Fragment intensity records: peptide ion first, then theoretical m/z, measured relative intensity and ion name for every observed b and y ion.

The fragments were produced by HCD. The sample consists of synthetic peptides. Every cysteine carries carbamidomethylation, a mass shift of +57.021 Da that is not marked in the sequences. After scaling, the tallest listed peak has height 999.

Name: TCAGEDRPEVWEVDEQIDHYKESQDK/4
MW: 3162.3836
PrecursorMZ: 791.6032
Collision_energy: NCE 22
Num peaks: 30
147.113 16 y1
262.086 430 b2
333.123 114 b3
390.144 12 b4
508.709 19 b9(2+)
517.749 38 y8(2+)
519.187 19 b5
558.243 46 b10(2+)
575.262 10 y9(2+)
631.804 10 y10(2+)
651.283 38 b11(2+)
683.645 29 y16(3+)
695.833 14 y11(2+)
715.804 59 b12(2+)
716.668 21 y17(3+)
734.368 10 y6
760.355 64 y12(2+)
765.338 36 b13(2+)
817.868 83 y13(2+)
844.066 19 y20(3+)
867.402 88 y14(2+)
882.409 81 y21(3+)
897.431 13 y7
925.423 52 y22(3+)
931.924 67 y15(2+)
944.430 368 y23(3+)
968.109 999 y24(3+)
1021.453 54 y25(3+)
1024.963 30 y16(2+)
1115.479 29 b10

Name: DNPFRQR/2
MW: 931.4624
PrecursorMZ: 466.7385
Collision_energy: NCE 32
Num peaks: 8
175.119 210 y1
230.077 60 b2
303.178 31 y2
352.204 187 y5(2+)
409.225 999 y6(2+)
630.299 29 b5
703.400 26 y5
758.358 31 b6

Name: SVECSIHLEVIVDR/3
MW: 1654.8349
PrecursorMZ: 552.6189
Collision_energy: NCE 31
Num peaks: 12
175.119 215 y1
187.108 309 b2
389.214 41 y3
490.780 272 y8(2+)
502.298 101 y4
590.838 144 y10(2+)
670.853 390 y11(2+)
730.409 245 y6
735.375 999 y12(2+)
843.493 283 y7
980.552 253 y8
1180.668 42 y10

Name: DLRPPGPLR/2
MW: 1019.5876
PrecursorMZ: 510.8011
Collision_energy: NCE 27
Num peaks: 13
175.119 65 y1
229.118 16 b2
318.695 38 y6(2+)
367.203 9 b7(2+)
385.219 94 b3
396.746 23 y7(2+)
423.745 4 b8(2+)
442.277 3 y4
453.288 999 y8(2+)
482.272 5 b4
539.330 8 y5
636.383 151 y6
846.483 40 b8